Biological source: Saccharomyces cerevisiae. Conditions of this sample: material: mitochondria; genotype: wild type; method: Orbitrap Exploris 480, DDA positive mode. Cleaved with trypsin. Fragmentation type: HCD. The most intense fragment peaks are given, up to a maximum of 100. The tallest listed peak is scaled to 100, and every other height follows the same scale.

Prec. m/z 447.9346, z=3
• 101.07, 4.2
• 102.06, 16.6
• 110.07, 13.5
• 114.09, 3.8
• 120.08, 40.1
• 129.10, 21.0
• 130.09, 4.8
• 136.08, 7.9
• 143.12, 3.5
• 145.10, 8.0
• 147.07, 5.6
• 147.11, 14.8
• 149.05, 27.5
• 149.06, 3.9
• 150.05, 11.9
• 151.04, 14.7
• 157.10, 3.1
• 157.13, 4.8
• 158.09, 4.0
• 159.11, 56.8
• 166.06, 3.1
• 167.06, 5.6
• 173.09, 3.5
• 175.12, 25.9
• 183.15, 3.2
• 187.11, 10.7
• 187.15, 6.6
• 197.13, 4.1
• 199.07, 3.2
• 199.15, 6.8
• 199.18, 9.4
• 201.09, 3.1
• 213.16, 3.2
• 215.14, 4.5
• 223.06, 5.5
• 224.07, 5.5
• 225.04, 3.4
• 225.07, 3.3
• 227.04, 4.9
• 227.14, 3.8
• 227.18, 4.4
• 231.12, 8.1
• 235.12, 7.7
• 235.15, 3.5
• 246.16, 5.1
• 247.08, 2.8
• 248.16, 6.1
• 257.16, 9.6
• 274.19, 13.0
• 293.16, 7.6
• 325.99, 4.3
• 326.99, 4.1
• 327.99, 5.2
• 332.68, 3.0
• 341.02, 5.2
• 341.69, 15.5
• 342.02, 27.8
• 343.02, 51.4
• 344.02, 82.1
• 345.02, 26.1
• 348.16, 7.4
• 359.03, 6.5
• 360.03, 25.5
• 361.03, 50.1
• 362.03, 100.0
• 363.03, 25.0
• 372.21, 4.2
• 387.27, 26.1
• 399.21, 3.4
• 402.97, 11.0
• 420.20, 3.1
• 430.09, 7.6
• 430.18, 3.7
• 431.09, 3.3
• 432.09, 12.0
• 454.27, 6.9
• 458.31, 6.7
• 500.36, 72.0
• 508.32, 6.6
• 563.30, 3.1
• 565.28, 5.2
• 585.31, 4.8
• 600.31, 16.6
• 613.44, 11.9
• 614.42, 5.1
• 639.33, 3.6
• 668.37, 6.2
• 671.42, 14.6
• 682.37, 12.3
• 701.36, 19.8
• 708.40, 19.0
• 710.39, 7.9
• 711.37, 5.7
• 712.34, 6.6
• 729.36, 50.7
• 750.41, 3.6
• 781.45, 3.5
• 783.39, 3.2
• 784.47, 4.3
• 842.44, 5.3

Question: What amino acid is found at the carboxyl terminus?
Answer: Arginine (R)

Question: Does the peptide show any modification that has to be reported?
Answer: None to report.

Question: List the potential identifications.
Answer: LRDTNEILIVR, 0.99

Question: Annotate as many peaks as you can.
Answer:
y4 500.36
b6 729.36
y3 387.27
y1 175.12
a6 701.36
b5 600.31
Imm-E 102.06
y2 274.19
y5 613.44
y2-NH3 257.16
b6-NH3 712.34
b7 842.44
y1-NH3 158.09

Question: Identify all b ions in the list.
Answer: b5, b6 and b7.

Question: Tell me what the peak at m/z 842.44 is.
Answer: For m/z 842.44, the assignment is b7: the first 7 residues (LRDTNEI), charge 1+.

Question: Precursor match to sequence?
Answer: The calculated m/z comes out at 447.9331, for an error of +3.3 ppm.

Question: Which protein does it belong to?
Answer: Mitochondrial tRNA-specific 2-thiouridylase 1 (SLM3, Q12093), residues 303 to 313.